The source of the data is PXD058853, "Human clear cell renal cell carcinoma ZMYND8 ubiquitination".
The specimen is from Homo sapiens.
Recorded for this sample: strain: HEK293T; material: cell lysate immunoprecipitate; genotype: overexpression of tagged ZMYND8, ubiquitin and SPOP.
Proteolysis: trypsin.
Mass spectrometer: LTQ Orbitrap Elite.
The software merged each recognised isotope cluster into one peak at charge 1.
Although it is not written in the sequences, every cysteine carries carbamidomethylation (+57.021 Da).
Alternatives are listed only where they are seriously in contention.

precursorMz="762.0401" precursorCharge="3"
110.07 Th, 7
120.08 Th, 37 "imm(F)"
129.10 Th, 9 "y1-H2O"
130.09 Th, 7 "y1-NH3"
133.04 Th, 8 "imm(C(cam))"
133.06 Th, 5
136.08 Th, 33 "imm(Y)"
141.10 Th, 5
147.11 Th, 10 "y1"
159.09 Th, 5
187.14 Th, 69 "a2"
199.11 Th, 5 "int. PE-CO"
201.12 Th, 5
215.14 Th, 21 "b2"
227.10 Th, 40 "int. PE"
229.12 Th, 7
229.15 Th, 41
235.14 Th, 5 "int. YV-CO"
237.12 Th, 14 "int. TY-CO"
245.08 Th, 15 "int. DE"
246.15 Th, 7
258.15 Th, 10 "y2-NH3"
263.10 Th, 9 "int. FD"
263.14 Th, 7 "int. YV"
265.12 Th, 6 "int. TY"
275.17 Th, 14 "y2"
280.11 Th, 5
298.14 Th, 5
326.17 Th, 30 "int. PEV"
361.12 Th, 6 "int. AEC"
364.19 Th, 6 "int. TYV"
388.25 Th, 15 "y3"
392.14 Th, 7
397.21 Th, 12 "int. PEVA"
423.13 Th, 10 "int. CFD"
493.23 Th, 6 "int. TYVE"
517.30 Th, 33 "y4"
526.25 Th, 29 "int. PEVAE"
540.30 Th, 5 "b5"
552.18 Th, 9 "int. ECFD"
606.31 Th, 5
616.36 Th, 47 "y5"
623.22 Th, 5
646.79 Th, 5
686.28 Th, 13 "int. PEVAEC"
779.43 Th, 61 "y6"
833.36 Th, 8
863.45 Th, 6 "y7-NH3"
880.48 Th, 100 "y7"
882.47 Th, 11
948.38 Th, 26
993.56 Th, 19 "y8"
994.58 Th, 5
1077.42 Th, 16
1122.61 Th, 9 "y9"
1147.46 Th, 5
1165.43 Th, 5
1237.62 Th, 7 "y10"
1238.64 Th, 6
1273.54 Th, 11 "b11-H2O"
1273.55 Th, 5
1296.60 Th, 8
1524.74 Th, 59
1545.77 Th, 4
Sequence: TLPEVAECFDEITYVELQK (99%)
Calculated mass: 2283.0981 Da; Intensity explained: 73%; Backbone bonds with an ion: 12 of 18; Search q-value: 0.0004; Protein: Heterogeneous nuclear ribonucleoprotein U (HNRNPU, Q00839); Residues the ladder does not order: T1-L2, P3-V5, A6-F9